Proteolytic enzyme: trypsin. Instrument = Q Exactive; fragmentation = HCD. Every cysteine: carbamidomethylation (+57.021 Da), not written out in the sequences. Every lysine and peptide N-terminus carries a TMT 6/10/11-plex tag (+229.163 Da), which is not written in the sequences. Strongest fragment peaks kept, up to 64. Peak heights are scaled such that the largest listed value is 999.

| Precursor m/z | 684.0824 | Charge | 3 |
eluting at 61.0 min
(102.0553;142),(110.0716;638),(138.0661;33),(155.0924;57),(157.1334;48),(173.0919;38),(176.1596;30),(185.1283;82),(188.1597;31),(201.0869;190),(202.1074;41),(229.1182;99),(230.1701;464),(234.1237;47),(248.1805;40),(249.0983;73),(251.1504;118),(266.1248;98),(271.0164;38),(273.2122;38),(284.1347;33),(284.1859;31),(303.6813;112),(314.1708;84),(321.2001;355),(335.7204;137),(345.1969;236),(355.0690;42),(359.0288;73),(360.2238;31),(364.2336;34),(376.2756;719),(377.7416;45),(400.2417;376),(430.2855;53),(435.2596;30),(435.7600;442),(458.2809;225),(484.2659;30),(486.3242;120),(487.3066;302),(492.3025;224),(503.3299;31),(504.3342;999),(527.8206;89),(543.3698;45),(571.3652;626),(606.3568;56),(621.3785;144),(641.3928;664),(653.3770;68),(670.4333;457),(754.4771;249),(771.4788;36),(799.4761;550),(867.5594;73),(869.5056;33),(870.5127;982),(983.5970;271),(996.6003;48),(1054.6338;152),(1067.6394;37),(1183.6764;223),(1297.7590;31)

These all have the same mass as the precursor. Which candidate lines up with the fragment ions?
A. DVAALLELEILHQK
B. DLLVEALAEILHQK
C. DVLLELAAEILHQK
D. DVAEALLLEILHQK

DLLVEALAEILHQK (B). Matched b and y ions per candidate: 11 for A, 18 for B, 15 for C and 11 for D.

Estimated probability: 0.99
What each peak is:
m/z 376.2756: y(1)+
m/z 504.3342: y(2)+
m/z 641.3928: y(3)+
m/z 321.2001: y(3)++
m/z 754.4771: y(4)+
m/z 377.7416: y(4)++
m/z 867.5594: y(5)+
m/z 996.6003: y(6)+
m/z 1067.6394: y(7)+
m/z 345.1969: b(1)+
m/z 458.2809: b(2)+
m/z 571.3652: b(3)+
m/z 670.4333: b(4)+
m/z 799.4761: b(5)+
m/z 870.5127: b(6)+
m/z 983.5970: b(7)+
m/z 1054.6338: b(8)+
m/z 1183.6764: b(9)+
m/z 486.3242: y(2)-H2O+
m/z 487.3066: y(2)-NH3+
m/z 430.2855: a(2)+
m/z 543.3698: a(3)+
m/z 771.4788: a(5)+
m/z 157.1334: int. AL-CO
m/z 173.0919: int. EA-CO
m/z 185.1283: int. AL
m/z 201.0869: int. EA
m/z 229.1182: int. VE
m/z 251.1504: int. LH
m/z 266.1248: int. HQ
m/z 314.1708: int. EAL
m/z 364.2336: int. ILH
m/z 102.0553: E immonium
m/z 110.0716: H immonium
m/z 230.1701: whole tag